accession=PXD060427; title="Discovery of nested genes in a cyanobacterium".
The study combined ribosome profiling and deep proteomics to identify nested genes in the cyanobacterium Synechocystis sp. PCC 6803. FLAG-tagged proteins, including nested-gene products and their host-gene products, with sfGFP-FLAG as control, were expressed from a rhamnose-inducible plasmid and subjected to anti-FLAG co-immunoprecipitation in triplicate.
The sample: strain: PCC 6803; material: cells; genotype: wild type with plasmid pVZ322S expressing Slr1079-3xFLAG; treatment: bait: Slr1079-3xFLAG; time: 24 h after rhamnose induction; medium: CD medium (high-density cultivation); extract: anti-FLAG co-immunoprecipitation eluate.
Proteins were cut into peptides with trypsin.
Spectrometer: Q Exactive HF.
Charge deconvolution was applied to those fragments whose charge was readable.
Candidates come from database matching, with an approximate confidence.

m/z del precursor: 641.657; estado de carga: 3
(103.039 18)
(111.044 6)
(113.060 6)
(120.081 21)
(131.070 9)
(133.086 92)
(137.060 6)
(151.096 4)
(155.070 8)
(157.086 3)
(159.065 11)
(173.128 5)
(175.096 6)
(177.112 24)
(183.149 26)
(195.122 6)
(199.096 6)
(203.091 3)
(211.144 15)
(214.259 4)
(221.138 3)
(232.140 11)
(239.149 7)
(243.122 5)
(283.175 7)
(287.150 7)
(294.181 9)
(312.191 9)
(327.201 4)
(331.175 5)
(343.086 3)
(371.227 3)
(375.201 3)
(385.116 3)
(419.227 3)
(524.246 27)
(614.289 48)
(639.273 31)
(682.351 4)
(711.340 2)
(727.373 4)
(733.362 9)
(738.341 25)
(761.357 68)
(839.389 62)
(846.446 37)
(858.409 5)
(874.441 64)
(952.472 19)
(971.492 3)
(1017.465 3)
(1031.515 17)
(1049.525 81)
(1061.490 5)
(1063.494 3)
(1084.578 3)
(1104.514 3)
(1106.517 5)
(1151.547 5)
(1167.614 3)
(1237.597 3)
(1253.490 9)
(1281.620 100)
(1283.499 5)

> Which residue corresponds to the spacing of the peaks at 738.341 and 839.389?
A residue mass of 101.048, that of threonine (T), matches the observed gap of 101.048.

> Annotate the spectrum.
232.14 (y2); 524.25 (y4); 639.27 (y5); 738.34 (y6); 839.39 (y7); 952.47 (y8); 1049.53 (y9); 614.29 (b6); 761.36 (b7); 874.44 (b8); 971.49 (b9); 1084.58 (b10); 1031.52 (y9-H2O); 1167.61 (b11-H2O); 733.36 (a7); 846.45 (a8); 183.15 (internal-LP-CO); 211.14 (internal-LP); 294.18 (internal-PLT-H2O); 312.19 (internal-PLT); 120.08 (imm F)

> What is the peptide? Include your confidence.
GRDGIDFLPLTVDYEGR
Assignment confidence: near certain